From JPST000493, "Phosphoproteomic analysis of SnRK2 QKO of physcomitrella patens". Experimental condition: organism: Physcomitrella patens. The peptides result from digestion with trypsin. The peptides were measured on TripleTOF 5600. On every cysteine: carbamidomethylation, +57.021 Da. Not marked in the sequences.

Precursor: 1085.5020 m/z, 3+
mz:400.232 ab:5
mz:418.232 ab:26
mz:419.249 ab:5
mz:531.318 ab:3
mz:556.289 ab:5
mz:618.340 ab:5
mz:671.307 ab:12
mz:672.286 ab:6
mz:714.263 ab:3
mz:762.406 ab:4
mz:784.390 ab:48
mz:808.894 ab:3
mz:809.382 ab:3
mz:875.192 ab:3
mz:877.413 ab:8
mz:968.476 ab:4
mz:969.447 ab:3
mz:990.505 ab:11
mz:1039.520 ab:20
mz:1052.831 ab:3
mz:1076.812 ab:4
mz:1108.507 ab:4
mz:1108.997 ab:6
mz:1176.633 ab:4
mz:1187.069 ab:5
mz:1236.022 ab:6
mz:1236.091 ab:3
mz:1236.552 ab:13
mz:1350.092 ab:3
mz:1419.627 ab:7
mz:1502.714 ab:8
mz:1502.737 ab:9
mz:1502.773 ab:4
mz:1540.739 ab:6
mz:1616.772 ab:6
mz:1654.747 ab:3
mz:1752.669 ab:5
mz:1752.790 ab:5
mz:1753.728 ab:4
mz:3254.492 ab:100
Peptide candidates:
1) RGNEVDIPSAPTAS(+79.97)YNPNDSVLDGSSLPSSK (45%)
2) RGNEVDIPSAPT(+79.97)ASYNPNDSVLDGSSLPSSK (40%)
Positional isomers that this scan does not fully resolve.
Peak labels for the leading candidate: 418.232 = y_4, 531.318 = y_5, 556.289 = b_5, 618.340 = y_6, 671.307 = b_6, 762.406 = y_8, 784.390 = b_7, 808.894 = y_16++, 877.413 = y_9, 968.476 = b_9, 990.505 = y_10, 1039.520 = b_10, 1052.831 = precursor-H3PO4+++, 1108.507 = y_21++, 1176.633 = y_12, 1187.069 = y_24-H3PO4++, 1350.092 = y_26++, 1502.737 = y_15, 1540.739 = b_15-H3PO4, 1616.772 = y_16, 1752.790 = b_16, 3254.492 = precursor